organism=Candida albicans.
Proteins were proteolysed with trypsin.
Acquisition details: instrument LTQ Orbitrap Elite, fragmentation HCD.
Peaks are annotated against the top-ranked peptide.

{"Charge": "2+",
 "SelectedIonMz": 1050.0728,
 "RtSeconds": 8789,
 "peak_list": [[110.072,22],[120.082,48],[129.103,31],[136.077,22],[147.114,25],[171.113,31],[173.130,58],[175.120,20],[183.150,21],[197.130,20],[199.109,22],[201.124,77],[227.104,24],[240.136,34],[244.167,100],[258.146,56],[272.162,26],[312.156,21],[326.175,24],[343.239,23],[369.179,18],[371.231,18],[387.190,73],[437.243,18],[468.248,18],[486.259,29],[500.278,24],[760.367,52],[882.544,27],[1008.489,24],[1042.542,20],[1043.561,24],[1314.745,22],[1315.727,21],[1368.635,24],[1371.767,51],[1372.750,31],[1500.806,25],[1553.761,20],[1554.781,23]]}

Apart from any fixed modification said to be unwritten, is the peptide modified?
No, there is none to report.

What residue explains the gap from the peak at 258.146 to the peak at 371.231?
The residue matching the gap of 113.085 is leucine or isoleucine (L/I), residue mass 113.084.

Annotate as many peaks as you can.
120.082	immonium F
129.103	y1-H2O
147.114	y1
171.113	int GL
173.130	a2
197.130	int PV
199.109	int PT
201.124	b2
240.136	b3-H2O
244.167	y2
258.146	b3
326.175	int PVE
343.239	a4
371.231	b4
387.190	int SGLE
500.278	b5
882.544	y8
1314.745	y12
1371.767	y13
1500.806	y14

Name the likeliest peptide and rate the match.
ISGLEVEGPTSFPVESLIPK
P(correct): 99%

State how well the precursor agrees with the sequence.
The m/z should be 1050.0672 in theory, so the error is +5.4 ppm.

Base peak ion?
The peak at m/z 244.167 is y2: the last 2 residues (PK), charge 1+.

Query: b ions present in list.
b2, b3, b4 and b5.

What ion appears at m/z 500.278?
m/z 500.278 = b5; the first 5 residues (ISGLE), charge 1+.